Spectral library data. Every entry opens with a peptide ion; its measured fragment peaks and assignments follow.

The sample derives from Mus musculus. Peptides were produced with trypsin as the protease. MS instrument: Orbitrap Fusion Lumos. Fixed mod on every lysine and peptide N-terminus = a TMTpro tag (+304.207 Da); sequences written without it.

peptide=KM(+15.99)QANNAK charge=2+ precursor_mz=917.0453
[179.169:5.2]
[230.169:41.0]
[233.179:28.3]
[276.215:8.6]
[305.213:36.2] "tag ion"
[348.256:4.0]
[376.286:8.6]
[388.287:21.4]
[451.319:37.1] "y1"
[522.356:16.7] "y2"
[577.379:8.3]
[624.873:3.9]
[636.400:16.1] "y3"
[654.425:3.5]
[655.426:12.8]
[690.899:5.5]
[709.520:18.5] "a1"
[737.516:49.1] "b1"
[750.443:10.0] "y4"
[814.513:4.3]
[820.553:10.4] "b2-CH4SO"
[821.477:11.2] "y5"
[837.579:4.3]
[876.537:3.7]
[877.450:3.6]
[885.046:8.7] "prec-CH4SO 2+"
[932.509:3.6] "y6-NH3"
[948.611:14.7] "b3-CH4SO"
[950.544:7.4]
[992.659:4.3]
[1015.547:3.9]
[1019.647:7.0] "b4-CH4SO"
[1032.574:10.5] "y7-CH4SO"
[1033.576:22.8]
[1133.691:9.8] "b5-CH4SO"
[1158.629:7.3]
[1162.648:3.6]
[1181.664:3.5]
[1247.733:9.0] "b6-CH4SO"
[1248.734:19.3]
[1304.740:4.6]
[1309.758:3.9]
[1318.772:5.0] "b7-CH4SO"
[1319.772:16.5]
[1336.782:4.3]
[1359.747:3.8]
[1379.789:4.8]
[1383.783:5.8]
[1430.797:3.9]
[1449.812:5.0]
[1465.883:7.7]
[1523.891:7.8]
[1528.910:4.0]
[1536.906:3.6]
[1540.923:9.0]
[1590.925:4.6]
[1591.924:13.5]
[1607.950:4.4]
[1608.949:44.3]
[1672.943:5.0]
[1679.977:5.9]
[1685.034:13.1]
[1753.059:13.4]
[1770.085:100.0]
Assignment confidence: almost certain, 99%